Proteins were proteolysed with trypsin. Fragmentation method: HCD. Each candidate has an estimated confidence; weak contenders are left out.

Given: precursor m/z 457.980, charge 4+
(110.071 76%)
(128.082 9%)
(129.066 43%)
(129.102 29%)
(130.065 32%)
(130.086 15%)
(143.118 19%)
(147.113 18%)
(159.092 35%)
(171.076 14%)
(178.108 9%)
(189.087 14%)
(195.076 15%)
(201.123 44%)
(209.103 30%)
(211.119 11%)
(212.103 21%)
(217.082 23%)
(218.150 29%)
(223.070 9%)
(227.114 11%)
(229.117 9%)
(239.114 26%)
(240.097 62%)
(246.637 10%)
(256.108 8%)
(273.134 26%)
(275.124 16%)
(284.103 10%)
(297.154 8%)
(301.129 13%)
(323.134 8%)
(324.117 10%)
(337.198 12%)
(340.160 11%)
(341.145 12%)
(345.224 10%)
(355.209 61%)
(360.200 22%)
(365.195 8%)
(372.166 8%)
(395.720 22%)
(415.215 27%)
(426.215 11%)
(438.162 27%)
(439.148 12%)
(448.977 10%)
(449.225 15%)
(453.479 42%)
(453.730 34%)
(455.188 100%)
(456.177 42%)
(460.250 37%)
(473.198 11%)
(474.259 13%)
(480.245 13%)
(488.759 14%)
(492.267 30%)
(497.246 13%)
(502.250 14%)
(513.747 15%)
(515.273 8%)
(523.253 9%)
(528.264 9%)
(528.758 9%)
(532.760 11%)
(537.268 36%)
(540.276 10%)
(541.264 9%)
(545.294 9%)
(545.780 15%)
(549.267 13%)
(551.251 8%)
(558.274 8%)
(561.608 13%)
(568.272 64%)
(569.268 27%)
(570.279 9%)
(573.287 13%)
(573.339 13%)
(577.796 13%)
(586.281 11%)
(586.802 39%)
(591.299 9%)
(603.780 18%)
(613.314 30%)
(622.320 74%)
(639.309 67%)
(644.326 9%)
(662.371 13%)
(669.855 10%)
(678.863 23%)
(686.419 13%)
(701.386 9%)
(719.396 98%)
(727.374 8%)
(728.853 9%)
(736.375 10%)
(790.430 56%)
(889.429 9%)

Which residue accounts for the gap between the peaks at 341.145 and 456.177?
Gap 115.032: aspartate (D), residue mass 115.027.

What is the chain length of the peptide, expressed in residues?
It has 17 residues.

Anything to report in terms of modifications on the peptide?
The answer is yes: cyclisation to pyroglutamate on the N-terminus.

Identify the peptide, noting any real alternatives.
{"(-17.03)-QQTDIAVNWAGGLHHAK": "good"}

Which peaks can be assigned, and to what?
147.113 is y1; 218.150 is y2; 355.209 is y3; 178.108 is y3++; 492.267 is y4; 246.637 is y4++; 662.371 is y6; 719.396 is y7; 360.200 is y7++; 790.430 is y8; 395.720 is y8++; 488.759 is y9++; 545.780 is y10++; 240.097 is b2; 341.145 is b3; 456.177 is b4; 561.608 is b16+++; 129.102 is y1-H2O; 130.086 is y1-NH3; 201.123 is y2-NH3; 337.198 is y3-H2O; 474.259 is y4-H2O; 480.245 is y9-NH3++; 537.268 is y10-NH3++; 586.802 is y11-NH3++; 622.320 is y12-NH3++; 678.863 is y13-NH3++; 736.375 is y14-NH3++; 223.070 is b2-NH3; 323.134 is b3-H2O; 324.117 is b3-NH3; 438.162 is b4-H2O; 439.148 is b4-NH3; 551.251 is b5-H2O; 728.853 is b14-H2O++; 212.103 is a2; 453.479 is precursor-H2O++++; 453.730 is precursor-NH3++++; 129.066 is internal AG; 189.087 is internal TD-CO; 209.103 is internal HA; 217.082 is internal TD; 229.117 is internal DI; 273.134 is internal NW-CO; 275.124 is internal HH; 301.129 is internal NW; 365.195 is internal GGLH; 372.166 is internal NWA; 110.071 is imm H; 159.092 is imm W